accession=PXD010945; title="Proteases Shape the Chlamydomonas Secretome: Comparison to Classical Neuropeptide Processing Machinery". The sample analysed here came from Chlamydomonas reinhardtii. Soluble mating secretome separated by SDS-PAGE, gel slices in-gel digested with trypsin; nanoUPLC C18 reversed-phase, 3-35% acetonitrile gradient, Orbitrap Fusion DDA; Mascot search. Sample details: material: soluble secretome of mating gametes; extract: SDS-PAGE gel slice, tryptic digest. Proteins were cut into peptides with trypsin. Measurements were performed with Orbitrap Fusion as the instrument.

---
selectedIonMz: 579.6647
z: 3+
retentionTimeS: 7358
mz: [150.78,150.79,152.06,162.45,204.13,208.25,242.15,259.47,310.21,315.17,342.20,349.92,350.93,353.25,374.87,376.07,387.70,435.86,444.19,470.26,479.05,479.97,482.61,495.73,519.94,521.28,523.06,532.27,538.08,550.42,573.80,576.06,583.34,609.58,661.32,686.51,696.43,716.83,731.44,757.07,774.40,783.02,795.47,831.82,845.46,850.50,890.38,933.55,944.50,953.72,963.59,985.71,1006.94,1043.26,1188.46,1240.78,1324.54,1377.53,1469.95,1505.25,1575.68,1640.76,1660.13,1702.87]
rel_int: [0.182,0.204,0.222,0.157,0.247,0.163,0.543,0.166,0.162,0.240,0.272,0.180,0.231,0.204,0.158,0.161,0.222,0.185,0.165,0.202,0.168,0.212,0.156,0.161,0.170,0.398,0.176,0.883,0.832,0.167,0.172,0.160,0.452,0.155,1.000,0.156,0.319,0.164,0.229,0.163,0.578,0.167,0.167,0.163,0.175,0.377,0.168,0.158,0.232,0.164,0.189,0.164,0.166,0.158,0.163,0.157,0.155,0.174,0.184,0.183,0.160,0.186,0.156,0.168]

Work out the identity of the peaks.
y2: 204.13
b2: 242.15
y3-H2O: 315.17
int(LLD): 342.20
y8 2+: 387.70
int(QLLD): 470.26
y11 2+: 521.28
y6: 532.27
b5: 583.34
y7: 661.32
b6: 696.43
y8: 774.40
b8: 850.50
y10: 944.50
b9: 963.59

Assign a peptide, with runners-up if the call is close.
1) IQLLDLPGIIEGAAEGK (firm, 99%)

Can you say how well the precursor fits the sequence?
The calculated m/z is 579.6646, so the error is +0.2 ppm.

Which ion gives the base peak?
The peak at m/z 661.32 is the ion y7, which here means the last 7 residues (EGAAEGK), charge 1+.

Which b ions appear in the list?
b2, b5, b6, b8 and b9.

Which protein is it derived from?
Uncharacterized protein (CHLRE_01g058886v5, A0A2K3E8F6), residues 111 to 127.